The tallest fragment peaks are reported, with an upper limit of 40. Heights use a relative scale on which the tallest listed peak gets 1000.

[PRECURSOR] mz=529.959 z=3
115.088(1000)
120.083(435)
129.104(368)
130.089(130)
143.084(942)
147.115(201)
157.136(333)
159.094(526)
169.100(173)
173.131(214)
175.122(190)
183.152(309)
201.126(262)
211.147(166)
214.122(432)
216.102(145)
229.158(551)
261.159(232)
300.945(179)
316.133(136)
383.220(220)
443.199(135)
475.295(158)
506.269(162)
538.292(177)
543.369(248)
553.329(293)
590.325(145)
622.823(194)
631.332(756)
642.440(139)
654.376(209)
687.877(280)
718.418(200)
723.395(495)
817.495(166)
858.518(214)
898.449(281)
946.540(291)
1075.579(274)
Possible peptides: {"AAALWEEVKDTLNK": 0.99}
Mods: none
Formula: C71H114N18O23
Monoisotopic mass: 1586.8304 Da
Share of listed intensity explained: 59%
Bonds covered: 11 of 13
Source protein: Phosphate ABC transporter (ATP-binding protein) (pstB, A0A1D2KWM7)
Residues whose order the peaks leave open: T11-L12
Ion assignments:
- a2+, 115.088
- y1-H2O+, 129.104
- y1-NH3+, 130.089
- b2+, 143.084
- y1+, 147.115
- imm(W), 159.094
- b3+, 214.122
- y2+, 261.159
- int(WE), 316.133
- y4+, 475.295
- y9++, 538.292
- y5+, 590.325
- y10-NH3++, 622.823
- y10++, 631.332
- y11++, 687.877
- y6+, 718.418
- y12++, 723.395
- y7+, 817.495
- y8+, 946.540
- y9+, 1075.579

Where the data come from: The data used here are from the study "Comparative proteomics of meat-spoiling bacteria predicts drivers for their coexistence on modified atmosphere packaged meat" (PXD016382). Sample details: material: bacterial cells; medium: meat simulation medium; time: exponential growth phase. The digestion used trypsin. Spectra were acquired by HCD fragmentation; the instrument was Q Exactive HF-X.